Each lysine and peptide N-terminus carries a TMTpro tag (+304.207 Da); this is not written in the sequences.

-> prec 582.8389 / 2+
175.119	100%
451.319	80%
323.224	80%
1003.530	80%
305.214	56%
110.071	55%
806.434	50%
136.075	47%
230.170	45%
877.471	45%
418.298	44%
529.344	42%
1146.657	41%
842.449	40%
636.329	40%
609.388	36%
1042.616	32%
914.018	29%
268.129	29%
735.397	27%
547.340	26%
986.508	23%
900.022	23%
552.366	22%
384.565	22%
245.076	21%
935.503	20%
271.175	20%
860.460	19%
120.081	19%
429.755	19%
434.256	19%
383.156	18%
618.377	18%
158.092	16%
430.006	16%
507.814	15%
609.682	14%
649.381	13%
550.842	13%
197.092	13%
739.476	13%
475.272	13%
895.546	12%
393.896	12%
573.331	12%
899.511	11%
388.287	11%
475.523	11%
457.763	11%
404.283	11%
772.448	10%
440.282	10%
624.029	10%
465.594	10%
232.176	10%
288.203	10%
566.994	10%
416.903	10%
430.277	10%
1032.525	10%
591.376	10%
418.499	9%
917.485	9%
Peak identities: 158.092 -> y1-NH3; 175.119 -> y1; 271.175 -> y2-NH3; 288.203 -> y2; 305.214 -> tag ion; 430.277 -> y4; 529.344 -> y5; 636.329 -> b2; 735.397 -> b3; 806.434 -> b4; 877.471 -> b5
Top hit: W[Oxidation]EVAALR
Chance of being right: 65%

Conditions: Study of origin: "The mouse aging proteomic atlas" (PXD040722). Sample species: Mus musculus. Sample conditions: strain: C57BL/6J; genotype: wild type; mixed in run: ages 6, 15, 24 and 30 months. The proteins had been digested by trypsin. For these measurements the instrument was Orbitrap Fusion Lumos.